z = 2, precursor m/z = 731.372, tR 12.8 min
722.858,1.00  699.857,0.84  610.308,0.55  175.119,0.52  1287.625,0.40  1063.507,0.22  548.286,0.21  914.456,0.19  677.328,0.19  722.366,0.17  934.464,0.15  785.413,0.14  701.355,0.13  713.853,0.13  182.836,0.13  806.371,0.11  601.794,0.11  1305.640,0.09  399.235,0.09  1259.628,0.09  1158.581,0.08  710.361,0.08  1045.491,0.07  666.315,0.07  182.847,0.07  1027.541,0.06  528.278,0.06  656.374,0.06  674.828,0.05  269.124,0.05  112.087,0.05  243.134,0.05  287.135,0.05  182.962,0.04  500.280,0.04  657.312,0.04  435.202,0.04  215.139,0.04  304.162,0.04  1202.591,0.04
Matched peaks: 175.119 is y1 | 304.162 is y2 | 435.202 is y3 | 548.286 is y4 | 677.328 is y5 | 806.371 is y6 | 934.464 is y7 | 1063.507 is y8 | 610.308 is y9^2 | 674.828 is y10^2 | 243.134 is b2 | 399.235 is b3 | 528.278 is b4 | 656.374 is b5 | 785.413 is b6 | 914.456 is b7 | 1027.541 is b8 | 1158.581 is b9 | 1287.625 is b10 | 287.135 is y2-NH3 | 1045.491 is y8-H2O | 1202.591 is y9-NH3 | 601.794 is y9-NH3^2 | 666.315 is y10-NH3^2 | 215.139 is a2 | 500.280 is a4 | 1259.628 is a10 | 722.366 is p-H2O^2 | 722.858 is p-NH3^2 | 112.087 is immonium R-NH3
Matches:
#1 IEREKEELMER - 99%
Molecular formula: C60H104N18O22S
Calculated monoisotopic mass: 1460.7293 Da
Bonds covered: 10 of 10
Measured neutral mass: 1460.729 Da

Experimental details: The sample is from Homo sapiens. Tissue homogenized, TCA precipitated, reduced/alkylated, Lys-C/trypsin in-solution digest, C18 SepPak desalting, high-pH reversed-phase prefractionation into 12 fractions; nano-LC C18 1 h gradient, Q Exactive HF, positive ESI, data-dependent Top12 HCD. Digest: trypsin. The data were collected using HCD fragmentation.